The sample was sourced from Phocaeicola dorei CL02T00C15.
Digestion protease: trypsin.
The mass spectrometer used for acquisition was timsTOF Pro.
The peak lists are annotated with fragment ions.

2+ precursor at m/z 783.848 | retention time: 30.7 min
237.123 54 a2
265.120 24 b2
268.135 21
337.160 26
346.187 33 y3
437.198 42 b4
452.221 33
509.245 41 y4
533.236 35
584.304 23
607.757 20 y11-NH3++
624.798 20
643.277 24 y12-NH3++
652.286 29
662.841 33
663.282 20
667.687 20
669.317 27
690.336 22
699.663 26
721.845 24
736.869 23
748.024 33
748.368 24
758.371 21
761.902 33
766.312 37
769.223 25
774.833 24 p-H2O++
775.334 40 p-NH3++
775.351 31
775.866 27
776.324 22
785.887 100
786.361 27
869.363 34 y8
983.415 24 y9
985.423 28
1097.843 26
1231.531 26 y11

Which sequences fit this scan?
TYATFNSDGTYNGR (near certain, 99%)

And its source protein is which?
Lipocalin family protein (KSU80_16880, A0AB35CBA8), residues 53 to 66 (other genes whose proteins hold it: 1).

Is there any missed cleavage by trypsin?
No.

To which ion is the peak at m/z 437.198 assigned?
The signal at m/z 437.198 is annotated b4: the first 4 residues (TYAT), charge 1+.